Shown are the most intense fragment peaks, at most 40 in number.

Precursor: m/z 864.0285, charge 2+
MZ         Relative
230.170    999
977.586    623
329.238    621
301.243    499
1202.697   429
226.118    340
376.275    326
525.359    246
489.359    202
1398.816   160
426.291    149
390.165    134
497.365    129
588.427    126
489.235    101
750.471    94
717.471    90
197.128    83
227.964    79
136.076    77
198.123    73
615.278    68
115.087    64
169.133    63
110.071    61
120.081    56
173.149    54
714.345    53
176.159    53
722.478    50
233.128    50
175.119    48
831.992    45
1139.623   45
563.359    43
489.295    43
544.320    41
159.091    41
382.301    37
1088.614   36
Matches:
1. [+229.1629]-VPVPQPYEVIK[+229.1629] 99%
Modified residues: a TMT 6/10/11-plex tag on the N-terminus and a TMT 6/10/11-plex tag on K11; Molecular formula: C77[13C]8H137N15[15N]2O20; Monoisotopic mass: 1726.0435 Da; Precursor error: -0.6 ppm; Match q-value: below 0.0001; Organism: Drosophila melanogaster; Observed mass: 1726.042 Da
Annotation:
- 136.076: imm. Y
- 169.133: PV-CO internal
- 197.128: PV internal
- 198.123: PQ-CO internal
- 226.118: PQ internal
- 230.170: intact tag
- 301.243: a_1
- 329.238: b_1
- 376.275: y_1
- 390.165: PYE internal
- 426.291: b_2
- 489.235: PYEV internal
- 489.295: y_6 2+
- 489.359: y_2
- 497.365: a_3
- 525.359: b_3
- 544.320: y_7-H2O 2+
- 588.427: y_3
- 615.278: PQPYE internal
- 714.345: PQPYEV internal
- 717.471: y_4
- 722.478: a_5
- 750.471: b_5
- 977.586: y_6
- 1088.614: y_7-NH3
- 1139.623: b_8
- 1202.697: y_8
- 1398.816: y_10

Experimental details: The material is from Drosophila melanogaster. Sample details: material: embryos; time: 18-24 h after egg laying; extract: anti-HA immunoprecipitation; mixed conditions: BRWD3-HA IP and Oregon-R control IP, 3 replicates each. Protease: trypsin. The instrument in this experiment was Orbitrap Fusion; ions were fragmented by HCD.